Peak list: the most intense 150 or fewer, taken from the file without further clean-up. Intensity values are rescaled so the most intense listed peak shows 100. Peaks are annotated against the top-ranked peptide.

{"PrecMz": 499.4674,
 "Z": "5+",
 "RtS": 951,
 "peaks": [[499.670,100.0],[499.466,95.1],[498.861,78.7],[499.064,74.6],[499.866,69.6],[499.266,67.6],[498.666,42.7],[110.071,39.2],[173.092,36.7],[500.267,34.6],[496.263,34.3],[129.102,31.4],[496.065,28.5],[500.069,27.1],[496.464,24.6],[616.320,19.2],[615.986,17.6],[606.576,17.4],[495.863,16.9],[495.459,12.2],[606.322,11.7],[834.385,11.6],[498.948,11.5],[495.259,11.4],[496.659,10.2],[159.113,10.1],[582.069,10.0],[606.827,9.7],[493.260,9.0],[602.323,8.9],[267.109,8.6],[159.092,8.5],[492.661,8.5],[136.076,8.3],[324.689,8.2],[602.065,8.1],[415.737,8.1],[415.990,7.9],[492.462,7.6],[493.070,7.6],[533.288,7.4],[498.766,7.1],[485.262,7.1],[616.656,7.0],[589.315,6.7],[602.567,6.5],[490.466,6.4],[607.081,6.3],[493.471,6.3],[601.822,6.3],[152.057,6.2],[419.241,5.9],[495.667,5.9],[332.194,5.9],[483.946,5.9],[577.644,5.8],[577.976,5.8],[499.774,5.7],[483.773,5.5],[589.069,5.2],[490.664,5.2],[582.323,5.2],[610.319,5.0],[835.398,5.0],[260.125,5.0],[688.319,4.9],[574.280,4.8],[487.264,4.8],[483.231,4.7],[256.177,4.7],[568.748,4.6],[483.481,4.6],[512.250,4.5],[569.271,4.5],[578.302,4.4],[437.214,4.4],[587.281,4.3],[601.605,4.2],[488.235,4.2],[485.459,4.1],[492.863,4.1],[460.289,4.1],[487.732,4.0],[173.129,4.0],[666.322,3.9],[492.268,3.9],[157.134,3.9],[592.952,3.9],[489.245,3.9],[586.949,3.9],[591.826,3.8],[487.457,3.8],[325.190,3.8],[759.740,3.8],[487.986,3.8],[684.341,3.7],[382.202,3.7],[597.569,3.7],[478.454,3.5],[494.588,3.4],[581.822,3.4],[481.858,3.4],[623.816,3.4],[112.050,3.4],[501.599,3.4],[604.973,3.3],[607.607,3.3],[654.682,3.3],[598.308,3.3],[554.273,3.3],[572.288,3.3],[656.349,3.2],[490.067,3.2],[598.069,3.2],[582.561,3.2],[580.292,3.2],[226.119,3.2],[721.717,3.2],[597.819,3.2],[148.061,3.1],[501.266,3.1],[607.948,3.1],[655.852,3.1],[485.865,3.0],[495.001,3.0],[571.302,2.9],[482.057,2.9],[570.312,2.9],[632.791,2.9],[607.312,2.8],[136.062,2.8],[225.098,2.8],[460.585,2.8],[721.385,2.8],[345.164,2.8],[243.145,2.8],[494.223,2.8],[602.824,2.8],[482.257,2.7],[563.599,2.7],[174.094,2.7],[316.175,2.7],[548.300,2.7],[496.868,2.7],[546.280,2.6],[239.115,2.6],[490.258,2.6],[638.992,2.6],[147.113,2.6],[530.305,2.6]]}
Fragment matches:
y3 +NKA 332.194
y4 +K 460.289
y6^2 +ST 324.689
y7^2 +D 382.202
b2 +RV 256.177
b3 +Y 419.241
b4 +N 533.288
b6 +WD 834.385
b13^3 577.644
b14^3 +D 615.986
b17^3 +STK 721.385
y6-NH3^2 316.175
p-H2O^5 495.863
p-NH3^5 496.065
p^5 499.466
imm. Y 136.076
imm. W 159.092
y6^2 13C 325.190
p-NH3^5 13C 496.263
p-NH3^5 13C2 496.464
p^5 13C 499.670
p^5 13C2 499.866
p^5 13C3 500.069
b13^3 13C 577.976
b14^3 13C 616.320
b14^3 13C2 616.656
b17^3 13C 721.717
Proposed sequence: RVYNWDVKRRNKDDSTKNKA (prob. 90%)
Molecular formula: C106H173N37O33
Calculated monoisotopic mass: 2492.2997 Da
Mass error: +0.4 ppm
Share of listed intensity explained: 36%
Backbone bonds with an ion: 8 of 19
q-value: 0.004
Taxon: Homo sapiens
Order not shown by the fragments: R1-V2, W5-D6, V7-D13, S15-T16, N18-A20

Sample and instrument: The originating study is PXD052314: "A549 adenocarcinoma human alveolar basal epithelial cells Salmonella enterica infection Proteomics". Organisms in this study: Escherichia coli and Homo sapiens. Proteolytic digestion was not part of the sample preparation. Fragmentation by HCD; spectra measured on Orbitrap Exploris 480.